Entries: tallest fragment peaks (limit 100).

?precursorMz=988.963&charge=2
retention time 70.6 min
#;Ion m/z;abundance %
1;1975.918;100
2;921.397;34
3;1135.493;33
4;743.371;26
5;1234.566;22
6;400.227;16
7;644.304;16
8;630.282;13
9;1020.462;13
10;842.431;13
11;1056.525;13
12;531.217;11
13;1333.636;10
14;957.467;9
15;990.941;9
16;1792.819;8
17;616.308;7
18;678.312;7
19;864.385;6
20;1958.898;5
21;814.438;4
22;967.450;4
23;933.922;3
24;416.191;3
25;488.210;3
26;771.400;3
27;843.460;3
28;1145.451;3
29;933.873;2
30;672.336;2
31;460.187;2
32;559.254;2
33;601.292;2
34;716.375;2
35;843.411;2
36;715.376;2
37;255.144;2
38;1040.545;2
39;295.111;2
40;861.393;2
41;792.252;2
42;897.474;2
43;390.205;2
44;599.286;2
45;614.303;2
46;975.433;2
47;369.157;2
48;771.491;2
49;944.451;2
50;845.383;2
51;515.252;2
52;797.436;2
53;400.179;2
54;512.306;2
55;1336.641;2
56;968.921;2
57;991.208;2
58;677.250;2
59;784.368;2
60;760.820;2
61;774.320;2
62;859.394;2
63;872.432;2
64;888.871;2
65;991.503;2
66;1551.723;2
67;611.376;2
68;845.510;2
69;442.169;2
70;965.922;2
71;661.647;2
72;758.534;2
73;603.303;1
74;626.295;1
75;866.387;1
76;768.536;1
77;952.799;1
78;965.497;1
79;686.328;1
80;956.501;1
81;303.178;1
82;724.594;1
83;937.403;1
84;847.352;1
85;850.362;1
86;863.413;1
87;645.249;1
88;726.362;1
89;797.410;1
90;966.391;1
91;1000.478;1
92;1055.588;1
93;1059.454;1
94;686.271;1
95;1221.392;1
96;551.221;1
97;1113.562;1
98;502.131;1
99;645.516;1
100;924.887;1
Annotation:
303.178 y2
400.227 y3
416.191 b4
515.252 y4
531.217 b5
559.254 y10-H2O^2+
616.308 a6
626.295 b6-H2O
644.304 b6
678.312 y5
715.376 a7
743.371 b7
814.438 a8
842.431 b8
847.352 y7-NH3
861.393 y15^2+
864.385 y7
921.397 y8
957.467 b9
1020.462 y9
1056.525 b10
1113.562 b11
1135.493 y10
1234.566 y11
1333.636 y12
1792.819 y16
Interpretation: LAAC[+57.0215]DIVVDVGGEYDPQR - 0.99
Modifications: carbamidomethylation on C4 | Elemental formula: C84H133N23O30S | Theoretical neutral mass: 1975.9309 Da | Backbone bonds with an ion: 14 of 17 | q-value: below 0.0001

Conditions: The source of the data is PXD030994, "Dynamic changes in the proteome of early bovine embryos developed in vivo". Taxon: Bos taurus. Sample conditions: strain: Holstein (donor dams); material: pooled embryos; setting: developed in vivo; time: blastocyst. The digest was prepared with trypsin. Mass spectrometer used: timsTOF Pro.